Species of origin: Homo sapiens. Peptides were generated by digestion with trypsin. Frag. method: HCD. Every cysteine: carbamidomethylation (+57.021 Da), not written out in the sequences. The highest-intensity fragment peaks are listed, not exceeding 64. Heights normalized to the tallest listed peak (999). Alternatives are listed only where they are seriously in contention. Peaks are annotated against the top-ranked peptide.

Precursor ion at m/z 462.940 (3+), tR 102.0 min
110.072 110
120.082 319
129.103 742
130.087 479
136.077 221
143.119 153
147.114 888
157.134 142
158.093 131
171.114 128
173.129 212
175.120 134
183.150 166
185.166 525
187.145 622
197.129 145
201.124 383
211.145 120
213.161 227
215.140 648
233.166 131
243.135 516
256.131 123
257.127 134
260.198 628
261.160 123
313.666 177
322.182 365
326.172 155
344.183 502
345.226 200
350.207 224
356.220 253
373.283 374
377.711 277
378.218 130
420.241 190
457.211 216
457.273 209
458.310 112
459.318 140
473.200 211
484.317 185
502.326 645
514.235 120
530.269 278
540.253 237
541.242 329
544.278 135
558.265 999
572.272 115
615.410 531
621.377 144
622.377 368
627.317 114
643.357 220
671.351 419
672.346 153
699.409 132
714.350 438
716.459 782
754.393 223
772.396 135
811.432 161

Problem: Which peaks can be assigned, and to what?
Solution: 129.103 is y1-H2O, 130.087 is y1-NH3, 147.114 is y1, 158.093 is a2, 187.145 is y3++, 197.129 is internal TL-H2O, 215.140 is internal TL, 243.135 is internal LE, 260.198 is y2, 326.172 is internal TLE-H2O, 344.183 is internal TLE, 356.220 is internal LEI, 373.283 is y3, 484.317 is y4-H2O, 502.326 is y4, 530.269 is a5, 540.253 is b5-H2O, 541.242 is b5-NH3, 558.265 is b5, 615.410 is y5, 643.357 is a6, 671.351 is b6, 716.459 is y6, 754.393 is b7-H2O, 772.396 is b7

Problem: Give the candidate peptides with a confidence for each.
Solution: NARDTLTLEILK
Match probability: 0.99
Close rivals: nothing close